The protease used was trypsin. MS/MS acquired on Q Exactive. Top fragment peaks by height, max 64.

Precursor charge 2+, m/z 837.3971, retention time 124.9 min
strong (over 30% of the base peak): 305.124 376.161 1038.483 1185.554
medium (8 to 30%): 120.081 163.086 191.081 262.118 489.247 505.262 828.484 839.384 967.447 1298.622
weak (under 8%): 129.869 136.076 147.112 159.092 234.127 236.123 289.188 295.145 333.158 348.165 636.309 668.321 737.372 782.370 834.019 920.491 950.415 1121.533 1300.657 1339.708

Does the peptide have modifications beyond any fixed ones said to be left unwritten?
Yes, the peptide carries carbamylation on the N-terminus.

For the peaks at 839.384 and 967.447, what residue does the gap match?
A residue mass of 128.059, that of glutamine (Q), matches the observed gap of 128.063.

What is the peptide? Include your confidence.
  (carb)-FNALFAQGNYSEAAK | fairly high

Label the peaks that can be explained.
| m/z | ion |
|---|---|
| 120.081 | F immonium |
| 136.076 | Y immonium |
| 147.112 | y1 |
| 163.086 | a1 |
| 191.081 | b1 |
| 289.188 | y3 |
| 305.124 | b2 |
| 348.165 | a3 |
| 376.161 | b3 |
| 489.247 | b4 |
| 505.262 | y5 |
| 636.309 | b5 |
| 668.321 | y6 |
| 782.370 | y7 |
| 839.384 | y8 |
| 950.415 | y9-NH3 |
| 967.447 | y9 |
| 1038.483 | y10 |
| 1185.554 | y11 |
| 1298.622 | y12 |

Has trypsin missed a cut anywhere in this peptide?
Count: 0.

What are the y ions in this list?
y1, y3, y5, y6, y7, y8, y9, y10, y11 and y12.

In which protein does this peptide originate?
Clathrin heavy chain 1 (Cltc, P11442), residues 368 to 382.

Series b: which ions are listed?
b1, b2, b3, b4 and b5.